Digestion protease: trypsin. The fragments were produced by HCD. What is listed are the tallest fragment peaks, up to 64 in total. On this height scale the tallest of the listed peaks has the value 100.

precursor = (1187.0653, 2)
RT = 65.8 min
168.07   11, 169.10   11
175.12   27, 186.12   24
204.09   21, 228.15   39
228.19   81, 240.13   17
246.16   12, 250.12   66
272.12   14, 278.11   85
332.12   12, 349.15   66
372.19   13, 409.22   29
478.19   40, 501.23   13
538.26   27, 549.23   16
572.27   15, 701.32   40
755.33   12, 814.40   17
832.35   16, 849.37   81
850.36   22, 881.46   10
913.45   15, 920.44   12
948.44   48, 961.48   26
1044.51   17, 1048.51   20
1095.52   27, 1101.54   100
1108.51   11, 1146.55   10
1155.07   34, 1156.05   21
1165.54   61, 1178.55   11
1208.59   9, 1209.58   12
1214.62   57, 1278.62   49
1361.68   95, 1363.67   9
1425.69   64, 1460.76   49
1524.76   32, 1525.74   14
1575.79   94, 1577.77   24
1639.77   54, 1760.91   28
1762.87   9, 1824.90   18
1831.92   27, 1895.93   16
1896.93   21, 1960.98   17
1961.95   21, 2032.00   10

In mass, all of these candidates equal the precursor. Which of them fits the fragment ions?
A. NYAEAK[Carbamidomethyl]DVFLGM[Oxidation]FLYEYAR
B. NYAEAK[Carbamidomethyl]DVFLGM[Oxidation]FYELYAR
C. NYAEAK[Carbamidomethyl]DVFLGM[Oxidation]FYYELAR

NYAEAK[Carbamidomethyl]DVFLGM[Oxidation]FLYEYAR, option A. Tally of matched b and y ions: 24 for A, 22 for B and 21 for C.

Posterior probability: 0.90
Fragment annotation:
  175.12 y1
  246.16 y2
  250.12 a2
  272.12 AEA internal
  278.11 b2
  332.12 b3-17
  349.15 b3
  372.19 AK[Carbamidomethyl]D internal
  409.22 y3
  478.19 b4
  501.23 EAK[Carbamidomethyl]D internal
  538.26 y4
  549.23 b5
  701.32 y5
  814.40 y6
  832.35 b7-17
  849.37 b7
  920.44 a8
  948.44 b8
  961.48 y7
  1044.51 y8-64
  1048.51 y17^2+
  1095.52 b9
  1101.54 y9-64
  1108.51 y8
  1155.07 precursor-64^2+
  1165.54 y9
  1178.55 precursor-17^2+
  1208.59 b10
  1209.58 b10 isotope
  1214.62 y10-64
  1278.62 y10
  1361.68 y11-64
  1425.69 y11
  1460.76 y12-64
  1524.76 y12
  1575.79 y13-64
  1639.77 y13
  1760.91 y14-64
  1824.90 y14
  1895.93 y15
  1896.93 y15 isotope
  1960.98 y16-64